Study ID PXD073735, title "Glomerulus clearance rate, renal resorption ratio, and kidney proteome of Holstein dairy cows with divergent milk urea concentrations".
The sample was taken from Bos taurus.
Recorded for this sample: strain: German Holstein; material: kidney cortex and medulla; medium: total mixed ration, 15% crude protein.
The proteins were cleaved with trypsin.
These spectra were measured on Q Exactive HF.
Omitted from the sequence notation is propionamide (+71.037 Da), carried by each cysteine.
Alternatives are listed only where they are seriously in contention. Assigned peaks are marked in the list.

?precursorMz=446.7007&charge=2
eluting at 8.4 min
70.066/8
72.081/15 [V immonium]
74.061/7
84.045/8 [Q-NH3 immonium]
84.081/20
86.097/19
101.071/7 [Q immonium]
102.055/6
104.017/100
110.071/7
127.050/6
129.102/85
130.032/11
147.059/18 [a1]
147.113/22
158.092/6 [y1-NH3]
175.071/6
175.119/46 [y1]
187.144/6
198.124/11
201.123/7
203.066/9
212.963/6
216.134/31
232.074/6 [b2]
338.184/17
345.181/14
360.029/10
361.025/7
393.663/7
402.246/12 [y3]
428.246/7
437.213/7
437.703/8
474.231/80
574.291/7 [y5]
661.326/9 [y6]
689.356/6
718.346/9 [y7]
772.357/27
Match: CGSGDQVR
Estimated probability: 99%
Next best: none
Molecular formula: C33H57N13O14S
Explained intensity: 20%
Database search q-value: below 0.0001
Source protein: Neutral amino acid transporter B(0) (SLC1A5, Q95JC7)
Protein positions: 40-47
Organism: Bos taurus